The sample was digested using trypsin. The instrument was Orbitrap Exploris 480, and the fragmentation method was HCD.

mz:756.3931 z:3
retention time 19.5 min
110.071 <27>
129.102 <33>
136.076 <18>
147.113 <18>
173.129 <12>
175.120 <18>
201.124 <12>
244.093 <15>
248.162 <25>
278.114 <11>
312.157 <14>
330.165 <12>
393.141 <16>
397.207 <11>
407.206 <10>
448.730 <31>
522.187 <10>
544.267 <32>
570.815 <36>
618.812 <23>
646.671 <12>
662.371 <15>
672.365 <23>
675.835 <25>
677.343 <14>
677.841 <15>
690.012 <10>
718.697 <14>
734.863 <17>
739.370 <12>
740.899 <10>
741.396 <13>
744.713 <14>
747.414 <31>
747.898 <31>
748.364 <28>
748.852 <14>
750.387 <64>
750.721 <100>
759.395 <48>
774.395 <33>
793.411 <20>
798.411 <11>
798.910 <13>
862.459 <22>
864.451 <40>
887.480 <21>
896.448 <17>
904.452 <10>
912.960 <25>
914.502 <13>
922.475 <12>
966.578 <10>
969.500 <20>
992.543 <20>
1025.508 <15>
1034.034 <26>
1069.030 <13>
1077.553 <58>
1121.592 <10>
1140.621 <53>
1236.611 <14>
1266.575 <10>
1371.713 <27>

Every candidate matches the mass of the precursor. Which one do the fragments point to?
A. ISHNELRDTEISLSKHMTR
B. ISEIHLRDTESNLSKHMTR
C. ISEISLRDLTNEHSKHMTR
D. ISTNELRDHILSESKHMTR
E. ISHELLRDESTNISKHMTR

C fits best. b and y ions that find a matching peak: 10 for A, 13 for B, 20 for C, 10 for D and 10 for E.

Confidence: 0.99
Interpreted peaks: y1 (175.12); y3 (407.21); y4 (544.27); y5 (672.37); y6 (759.40); y7 (896.45); y7++ (448.73); y8 (1025.51); y11++ (677.34); y12++ (734.86); y15++ (912.96); y16++ (969.50); y16+++ (646.67); y17++ (1034.03); y18++ (1077.55); y18+++ (718.70); b2 (201.12); b3 (330.17); b8 (914.50); b12 (1371.71); b14++ (798.41); b15++ (862.46); y6-H2O (741.40); y15-NH3++ (904.45); y18-NH3++ (1069.03); b3-H2O (312.16); b12-NH3++ (677.84); b16-NH3++ (922.48); a2 (173.13); prec-H2O+++ (750.39); prec-NH3+++ (750.72); int(NE) (244.09); imm H (110.07); b14++ 13C (798.91)